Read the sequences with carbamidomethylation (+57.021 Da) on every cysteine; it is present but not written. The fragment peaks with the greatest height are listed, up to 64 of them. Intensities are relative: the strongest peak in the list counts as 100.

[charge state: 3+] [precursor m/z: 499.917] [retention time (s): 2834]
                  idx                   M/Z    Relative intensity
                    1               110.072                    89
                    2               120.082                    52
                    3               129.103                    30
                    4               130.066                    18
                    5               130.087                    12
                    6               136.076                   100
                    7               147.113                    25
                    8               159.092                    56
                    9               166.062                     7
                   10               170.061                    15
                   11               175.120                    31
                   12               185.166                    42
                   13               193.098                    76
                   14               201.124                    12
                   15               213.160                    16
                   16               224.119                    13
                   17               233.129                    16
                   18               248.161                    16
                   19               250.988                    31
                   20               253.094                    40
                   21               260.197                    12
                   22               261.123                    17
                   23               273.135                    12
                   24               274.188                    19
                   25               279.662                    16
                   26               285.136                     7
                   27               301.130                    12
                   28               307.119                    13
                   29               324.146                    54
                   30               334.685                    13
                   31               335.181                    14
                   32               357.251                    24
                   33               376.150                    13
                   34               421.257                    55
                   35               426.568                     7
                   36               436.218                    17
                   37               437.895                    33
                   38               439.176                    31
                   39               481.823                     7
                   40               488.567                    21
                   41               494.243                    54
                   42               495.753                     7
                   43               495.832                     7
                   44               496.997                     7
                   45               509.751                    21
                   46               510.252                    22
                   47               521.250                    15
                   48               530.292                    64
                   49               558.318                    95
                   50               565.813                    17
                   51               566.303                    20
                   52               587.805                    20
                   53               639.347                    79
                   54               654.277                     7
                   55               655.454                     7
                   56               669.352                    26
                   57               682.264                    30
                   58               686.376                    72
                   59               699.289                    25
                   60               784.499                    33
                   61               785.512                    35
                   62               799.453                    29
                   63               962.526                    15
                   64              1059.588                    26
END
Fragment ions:
175.120: y1
274.188: y2
421.257: y3
558.318: y4
279.662: y4^2
686.376: y5
799.453: y6
962.526: y7
530.292: y8^2
587.805: y9^2
437.895: y10^3
324.146: b2
439.176: b3
699.289: b5
669.352: y5-17
335.181: y5-17^2
494.243: precursor-17^3
233.129: PY-28 internal
253.094: HD internal
261.123: PY internal
285.136: HF internal
376.150: DPY internal
110.072: H immonium
120.082: F immonium
136.076: Y immonium
159.092: W immonium
Peptide: WHDPYIQHFVR
Est. probability: 99%
Other contenders: none in contention
Mods: none; Formula: C72H96N20O16; Calculated monoisotopic mass: 1496.7313 Da; Backbone bonds with an ion: 10 of 10; Observed mass: 1496.729 Da; Residues whose order the peaks leave open: none

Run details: Sample organism: Homo sapiens. Fragmentation used: HCD.